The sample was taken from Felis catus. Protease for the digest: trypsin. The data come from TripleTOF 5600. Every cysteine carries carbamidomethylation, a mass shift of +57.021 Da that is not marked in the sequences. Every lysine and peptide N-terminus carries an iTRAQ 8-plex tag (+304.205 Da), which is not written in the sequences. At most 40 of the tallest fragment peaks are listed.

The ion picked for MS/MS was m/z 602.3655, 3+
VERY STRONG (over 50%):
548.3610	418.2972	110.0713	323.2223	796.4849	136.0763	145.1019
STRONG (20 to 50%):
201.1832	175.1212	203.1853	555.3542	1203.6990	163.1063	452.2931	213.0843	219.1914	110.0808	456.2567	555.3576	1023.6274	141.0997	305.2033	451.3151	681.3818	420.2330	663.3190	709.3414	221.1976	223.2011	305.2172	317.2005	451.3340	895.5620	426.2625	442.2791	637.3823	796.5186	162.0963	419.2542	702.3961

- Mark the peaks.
  451.32 (y1), 548.36 (y2), 418.30 (b1), 555.35 (b2), 796.48 (b4), 895.56 (b5), 1023.63 (b6), 110.07 (immonium H), 136.08 (immonium Y)

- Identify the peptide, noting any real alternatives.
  {"IHLQVQYAPK": "99%"}

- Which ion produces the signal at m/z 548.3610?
  m/z 548.3610 = y2; the last 2 residues (PK), charge 1+.